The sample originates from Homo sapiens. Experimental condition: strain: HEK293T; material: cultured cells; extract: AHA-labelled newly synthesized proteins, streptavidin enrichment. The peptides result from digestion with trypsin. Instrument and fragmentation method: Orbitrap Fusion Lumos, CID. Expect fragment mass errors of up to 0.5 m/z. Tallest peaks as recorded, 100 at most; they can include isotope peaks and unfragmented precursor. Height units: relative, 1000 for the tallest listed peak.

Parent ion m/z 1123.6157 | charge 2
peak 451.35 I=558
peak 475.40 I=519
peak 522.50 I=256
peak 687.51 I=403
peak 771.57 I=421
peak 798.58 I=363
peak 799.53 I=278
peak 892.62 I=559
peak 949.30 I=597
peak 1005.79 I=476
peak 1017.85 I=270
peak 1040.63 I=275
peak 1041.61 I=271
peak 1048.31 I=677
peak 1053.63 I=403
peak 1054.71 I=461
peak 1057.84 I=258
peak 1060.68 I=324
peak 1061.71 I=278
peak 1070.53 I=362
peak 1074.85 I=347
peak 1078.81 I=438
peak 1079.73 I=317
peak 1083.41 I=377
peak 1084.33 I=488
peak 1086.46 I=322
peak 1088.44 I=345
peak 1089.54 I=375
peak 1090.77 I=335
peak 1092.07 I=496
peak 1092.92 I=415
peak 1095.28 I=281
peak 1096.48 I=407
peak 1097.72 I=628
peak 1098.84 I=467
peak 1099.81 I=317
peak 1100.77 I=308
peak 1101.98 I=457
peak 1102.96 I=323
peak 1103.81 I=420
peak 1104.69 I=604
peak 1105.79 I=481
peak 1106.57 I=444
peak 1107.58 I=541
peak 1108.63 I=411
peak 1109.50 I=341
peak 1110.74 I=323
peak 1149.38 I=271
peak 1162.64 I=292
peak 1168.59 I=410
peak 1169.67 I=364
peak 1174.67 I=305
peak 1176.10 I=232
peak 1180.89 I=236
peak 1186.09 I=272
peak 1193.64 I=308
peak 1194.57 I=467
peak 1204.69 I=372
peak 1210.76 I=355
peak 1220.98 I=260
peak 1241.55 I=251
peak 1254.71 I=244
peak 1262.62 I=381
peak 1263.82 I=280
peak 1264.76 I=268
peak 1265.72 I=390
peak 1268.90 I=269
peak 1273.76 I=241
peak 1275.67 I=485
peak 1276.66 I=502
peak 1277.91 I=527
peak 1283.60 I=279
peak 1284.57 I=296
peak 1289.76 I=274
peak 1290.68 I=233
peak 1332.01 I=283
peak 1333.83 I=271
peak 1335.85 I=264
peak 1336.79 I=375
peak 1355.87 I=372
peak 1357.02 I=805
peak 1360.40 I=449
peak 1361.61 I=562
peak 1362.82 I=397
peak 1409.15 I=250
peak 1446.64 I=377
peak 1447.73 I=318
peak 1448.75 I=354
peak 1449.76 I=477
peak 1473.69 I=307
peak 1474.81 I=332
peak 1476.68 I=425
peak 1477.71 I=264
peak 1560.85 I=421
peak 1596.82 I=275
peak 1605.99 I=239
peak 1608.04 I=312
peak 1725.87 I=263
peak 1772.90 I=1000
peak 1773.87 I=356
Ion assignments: 451.35 (y1), 522.50 (y2), 798.58 (y4), 1053.63 (y7), 1168.59 (y8), 1283.60 (y9), 1446.64 (y10), 475.40 (b2), 687.51 (b4), 1193.64 (b8), 1335.85 (b10), 1448.75 (b11), 1169.67 (y8 isotope), 1447.73 (y10 isotope)
Match: [TMTpro]-GIPDLYDDAAIFEAK[TMTpro], probability 90%
PTMs: a TMTpro tag on the N-terminus and a TMTpro tag on K15; Chemical formula: C91[13C]14H162N18[15N]4O31; Calculated monoisotopic mass: 2245.2127 Da; Explained intensity: 14%; Backbone bonds with an ion: 10 of 14; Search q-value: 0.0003; Protein's organism: Homo sapiens; Neutral mass: 2245.217 Da; Order not shown by the fragments: G1-I2, P3-D4, F12-E13